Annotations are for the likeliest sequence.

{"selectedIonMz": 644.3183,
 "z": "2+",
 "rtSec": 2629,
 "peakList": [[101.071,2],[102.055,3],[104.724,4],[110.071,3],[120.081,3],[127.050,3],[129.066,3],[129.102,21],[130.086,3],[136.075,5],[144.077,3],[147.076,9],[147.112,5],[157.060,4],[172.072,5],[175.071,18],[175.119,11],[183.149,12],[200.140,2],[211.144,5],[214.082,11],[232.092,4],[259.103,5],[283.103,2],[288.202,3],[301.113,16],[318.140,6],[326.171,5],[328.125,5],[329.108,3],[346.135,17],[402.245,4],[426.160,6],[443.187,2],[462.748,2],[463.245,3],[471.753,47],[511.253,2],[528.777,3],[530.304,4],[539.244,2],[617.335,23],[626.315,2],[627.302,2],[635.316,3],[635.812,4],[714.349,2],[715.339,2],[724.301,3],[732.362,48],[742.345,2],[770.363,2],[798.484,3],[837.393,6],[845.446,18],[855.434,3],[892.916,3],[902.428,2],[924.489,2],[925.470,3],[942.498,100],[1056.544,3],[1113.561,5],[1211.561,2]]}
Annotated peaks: {"y8+": 942.50, "y6+": 732.36, "y8++": 471.75, "y5+": 617.34, "b2+": 175.07, "y7+": 845.45, "b4+": 346.14, "internal-PI-CO": 183.15, "y1+": 175.12, "b3-H2O+": 214.08, "a2+": 147.08, "b5-NH3+": 426.16, "a4+": 318.14, "internal-PID": 326.17, "y10+": 1113.56, "internal-SGN": 259.10, "b4-H2O+": 328.13, "internal-PI": 211.14, "internal-GN": 172.07, "b2-H2O+": 157.06, "b3+": 232.09, "y4+": 530.30, "y3+": 402.25, "precursor-H2O++": 635.32, "b4-NH3+": 329.11, "y9++": 528.78, "y8-NH3+": 925.47, "y2+": 288.20, "internal-GN-CO": 144.08, "y9+": 1056.54, "y8-H2O++ M+1": 463.25, "y8-H2O++": 462.75, "b6-NH3+": 539.24, "b5+": 443.19, "y6-NH3+": 715.34, "y6-H2O+": 714.35, "Imm-Q": 101.07, "y8-H2O+": 924.49}
Top hit: SSGNPIDSQNIR
Confidence: very high, 99%
Mass error: +0.4 ppm
Cleavages seen: 10 of 11
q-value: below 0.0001
Order not shown by the fragments: none

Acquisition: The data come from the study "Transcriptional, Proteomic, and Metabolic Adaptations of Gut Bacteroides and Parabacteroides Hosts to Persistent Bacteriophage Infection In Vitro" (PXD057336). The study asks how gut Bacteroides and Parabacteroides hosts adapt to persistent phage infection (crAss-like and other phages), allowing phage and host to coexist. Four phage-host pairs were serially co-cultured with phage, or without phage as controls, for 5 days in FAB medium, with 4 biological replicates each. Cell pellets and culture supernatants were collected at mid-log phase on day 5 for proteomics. The digesting enzyme was trypsin. Instrument and fragmentation method: Orbitrap Exploris 480, HCD.